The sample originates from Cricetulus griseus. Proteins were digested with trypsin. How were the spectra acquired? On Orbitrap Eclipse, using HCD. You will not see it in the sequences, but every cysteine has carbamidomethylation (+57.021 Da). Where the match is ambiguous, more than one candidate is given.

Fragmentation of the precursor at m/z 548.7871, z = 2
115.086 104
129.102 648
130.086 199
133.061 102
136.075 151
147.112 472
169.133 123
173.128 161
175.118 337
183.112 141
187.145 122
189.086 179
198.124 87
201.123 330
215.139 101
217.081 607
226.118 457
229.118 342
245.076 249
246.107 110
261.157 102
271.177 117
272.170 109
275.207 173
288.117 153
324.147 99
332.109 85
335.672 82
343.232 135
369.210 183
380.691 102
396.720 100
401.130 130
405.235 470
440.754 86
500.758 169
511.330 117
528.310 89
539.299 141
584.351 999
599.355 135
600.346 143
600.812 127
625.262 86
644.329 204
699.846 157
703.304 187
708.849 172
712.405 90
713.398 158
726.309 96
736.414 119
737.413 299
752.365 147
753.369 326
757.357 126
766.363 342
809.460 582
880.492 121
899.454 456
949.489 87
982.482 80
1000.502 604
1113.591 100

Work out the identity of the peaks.
y_1 +R = 175.118, y_5 = 584.351, y_6 +Q = 712.405, y_7 +P = 809.460, y_7++ = 405.235, y_8 +A = 880.492, y_8++ = 440.754, b_2 +SE = 217.081, b_3 +A = 288.117, y_2-NH3 = 271.177, y_7-NH3++ = 396.720, a_2 = 189.086

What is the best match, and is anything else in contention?
SEAPQPAQLR, 99%
Looks chimeric with: IDESSLTGESDHVKK, charge 3, m/z 548.94; its peaks: y_1 = 147.112, b_2 = 229.118, y_2 = 275.207, y_4 = 511.330, y_8 = 899.454, y_9 = 1000.502, y_10 = 1113.591